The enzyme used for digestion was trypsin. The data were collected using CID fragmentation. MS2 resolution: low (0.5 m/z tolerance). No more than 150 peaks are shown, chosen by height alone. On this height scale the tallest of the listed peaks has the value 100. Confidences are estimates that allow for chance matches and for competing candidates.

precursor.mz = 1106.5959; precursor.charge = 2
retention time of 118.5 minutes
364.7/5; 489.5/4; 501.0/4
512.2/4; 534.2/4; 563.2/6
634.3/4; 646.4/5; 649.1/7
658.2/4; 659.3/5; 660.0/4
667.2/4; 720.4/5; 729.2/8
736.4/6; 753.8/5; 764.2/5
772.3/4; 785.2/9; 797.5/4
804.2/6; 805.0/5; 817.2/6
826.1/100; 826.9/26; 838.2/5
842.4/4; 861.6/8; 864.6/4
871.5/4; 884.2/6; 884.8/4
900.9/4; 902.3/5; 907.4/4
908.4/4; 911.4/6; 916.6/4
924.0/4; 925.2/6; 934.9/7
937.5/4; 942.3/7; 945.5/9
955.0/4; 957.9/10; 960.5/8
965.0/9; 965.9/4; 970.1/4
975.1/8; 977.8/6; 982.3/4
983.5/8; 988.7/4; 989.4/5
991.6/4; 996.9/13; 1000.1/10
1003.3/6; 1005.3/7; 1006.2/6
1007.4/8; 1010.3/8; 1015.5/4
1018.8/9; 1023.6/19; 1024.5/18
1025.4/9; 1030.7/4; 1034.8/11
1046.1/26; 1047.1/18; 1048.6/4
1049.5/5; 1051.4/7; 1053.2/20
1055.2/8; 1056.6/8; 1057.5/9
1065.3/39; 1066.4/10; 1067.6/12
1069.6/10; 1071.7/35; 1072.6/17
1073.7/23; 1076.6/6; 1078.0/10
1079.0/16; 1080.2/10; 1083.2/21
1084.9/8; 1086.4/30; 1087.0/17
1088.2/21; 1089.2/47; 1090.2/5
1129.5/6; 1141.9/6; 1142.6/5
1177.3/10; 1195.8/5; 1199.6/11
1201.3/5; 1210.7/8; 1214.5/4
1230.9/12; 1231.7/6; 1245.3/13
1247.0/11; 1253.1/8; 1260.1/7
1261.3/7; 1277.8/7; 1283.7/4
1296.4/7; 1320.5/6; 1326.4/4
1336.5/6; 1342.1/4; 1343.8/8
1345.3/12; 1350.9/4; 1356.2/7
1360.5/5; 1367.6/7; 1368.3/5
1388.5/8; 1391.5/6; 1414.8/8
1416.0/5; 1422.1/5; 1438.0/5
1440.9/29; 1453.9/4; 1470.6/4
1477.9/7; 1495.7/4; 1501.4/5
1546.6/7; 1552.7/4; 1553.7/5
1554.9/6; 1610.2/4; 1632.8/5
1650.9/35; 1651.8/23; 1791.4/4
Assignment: FDEGLPPILTALEVLDNSIR
Match probability: 0.90
Modified residues: none | Elemental formula: C100H162N24O32 | Precursor error: -0.7 ppm | Matched intensity: 16% | Bonds covered: 6 of 19
Fragment annotation: 826.1 (y15²⁺), 1650.9 (y15), 1651.8 (y15 iso1), 1230.9 (y11), 945.5 (y8), 1343.8 (y12), 1231.7 (y11 iso1), 1554.9 (y14 iso1), 1553.7 (y14), 659.3 (b6), 534.2 (a5), 1495.7 (b14)